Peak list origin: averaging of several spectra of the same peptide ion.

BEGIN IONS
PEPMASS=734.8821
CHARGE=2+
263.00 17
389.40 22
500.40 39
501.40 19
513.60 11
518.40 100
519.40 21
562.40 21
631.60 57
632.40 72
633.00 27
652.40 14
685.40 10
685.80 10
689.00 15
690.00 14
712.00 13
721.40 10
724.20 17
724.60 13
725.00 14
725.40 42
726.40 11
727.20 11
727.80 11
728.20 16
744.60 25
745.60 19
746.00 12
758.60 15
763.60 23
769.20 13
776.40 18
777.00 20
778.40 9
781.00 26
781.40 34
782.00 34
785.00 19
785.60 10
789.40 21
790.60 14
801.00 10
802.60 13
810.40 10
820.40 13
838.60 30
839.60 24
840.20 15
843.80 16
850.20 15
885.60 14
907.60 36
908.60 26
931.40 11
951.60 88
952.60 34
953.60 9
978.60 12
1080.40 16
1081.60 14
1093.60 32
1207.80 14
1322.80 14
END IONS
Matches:
1. DFIDAYLLEIEK	99%
Elemental formula: C69H105N13O22; Monoisotopic mass: 1467.7497 Da; Intensity explained: 43%; Residues the ladder does not order: D1-I3, I10-E11
Ions assigned: 518.40 y4; 951.60 b8; 631.60 y5; 725.40 b6; 500.40 y4-H2O; 907.60 y7; 952.60 b8 isotope; 1093.60 y9; 838.60 b7; 908.60 y7 isotope; 744.60 y6; 389.40 y3; 519.40 y4 isotope; 562.40 b5; 1322.80 b11; 978.60 y8; 726.40 b6 isotope

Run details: The analysed material came from Danio rerio. Fragmentation was carried out by CID. Fragment masses are of low resolution, good to about 0.5 m/z.